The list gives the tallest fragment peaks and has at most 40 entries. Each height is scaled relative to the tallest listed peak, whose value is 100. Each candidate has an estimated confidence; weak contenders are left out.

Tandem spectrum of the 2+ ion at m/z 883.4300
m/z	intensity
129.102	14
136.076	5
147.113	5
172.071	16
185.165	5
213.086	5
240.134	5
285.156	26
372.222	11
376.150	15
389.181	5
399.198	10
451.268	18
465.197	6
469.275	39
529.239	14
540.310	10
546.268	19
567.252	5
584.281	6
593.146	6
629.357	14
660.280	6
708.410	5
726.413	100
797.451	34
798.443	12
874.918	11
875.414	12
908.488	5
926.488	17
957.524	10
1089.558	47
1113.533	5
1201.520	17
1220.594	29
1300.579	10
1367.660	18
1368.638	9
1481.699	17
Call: NGLNFMYEAPPGAKKE, probability 99%
PTMs: none; Molecular formula: C79H120N20O24S; Matched intensity: 68%; Taxon: Homo sapiens; Order taken from the database: N1-G2, P11-E16
Fragment annotation:
136.076 → immonium Y
172.071 → b2
285.156 → b3
399.198 → b4
451.268 → int. PPGAK
529.239 → b5-NH3
546.268 → b5
629.357 → y6
660.280 → b6-NH3
708.410 → y7-H2O
726.413 → y7
797.451 → y8
874.918 → precursor-NH3 2+
875.414 → precursor-NH3 2+ isotope
908.488 → y9-H2O
926.488 → y9
1089.558 → y10
1220.594 → y11
1367.660 → y12
1481.699 → y13

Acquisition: The sample was taken from Homo sapiens. Fragment ions were generated by HCD.